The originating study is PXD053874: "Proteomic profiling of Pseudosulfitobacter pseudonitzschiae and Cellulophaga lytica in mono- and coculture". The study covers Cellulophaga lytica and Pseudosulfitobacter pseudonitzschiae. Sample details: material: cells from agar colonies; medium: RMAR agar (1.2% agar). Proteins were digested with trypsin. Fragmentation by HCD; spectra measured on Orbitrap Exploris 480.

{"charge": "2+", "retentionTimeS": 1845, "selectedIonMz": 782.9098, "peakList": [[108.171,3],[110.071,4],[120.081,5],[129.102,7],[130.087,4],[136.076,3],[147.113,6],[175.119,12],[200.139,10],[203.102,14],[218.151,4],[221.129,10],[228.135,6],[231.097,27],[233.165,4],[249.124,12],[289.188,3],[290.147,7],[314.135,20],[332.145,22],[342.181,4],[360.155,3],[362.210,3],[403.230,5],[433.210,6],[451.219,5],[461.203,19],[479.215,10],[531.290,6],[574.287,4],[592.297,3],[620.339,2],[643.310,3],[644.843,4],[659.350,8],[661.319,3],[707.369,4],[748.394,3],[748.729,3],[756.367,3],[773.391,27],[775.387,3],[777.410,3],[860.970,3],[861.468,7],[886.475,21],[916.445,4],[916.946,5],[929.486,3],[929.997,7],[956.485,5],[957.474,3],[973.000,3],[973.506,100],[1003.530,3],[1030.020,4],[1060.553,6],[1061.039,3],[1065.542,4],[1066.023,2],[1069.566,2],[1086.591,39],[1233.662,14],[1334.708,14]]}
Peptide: TETFISLNQQIDR
Chance of being right: 0.90
Mods: none
Elemental formula: C67H109N19O24
Share of listed intensity explained: 77%
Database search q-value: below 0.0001
Protein match: Transcriptional regulator, AsnC family (Celly_0912, F0RDJ6)
Residues: 140-152
Fragment annotation: y8 = 973.506, y9 = 1086.591, b2 = 231.097, y6 = 773.391, b3 = 332.145, y7 = 886.475, b3-18 = 314.135, b4-18 = 461.203, y10 = 1233.662, a2 = 203.102, y11 = 1334.708, y1 = 175.119, TF internal = 249.124, b4 = 479.215, LN-28 internal = 200.139, TF-28 internal = 221.129, y5 = 659.350, y2 = 290.147, y4 = 531.290, LN internal = 228.135, y8-17 = 956.485, Imm-F = 120.081, a4 = 451.219, y3 = 403.230, b5-18 = 574.287, y6-17 = 756.367, TFI internal = 362.210, b6-18 = 661.319, b5 = 592.297, y9-17 = 1069.566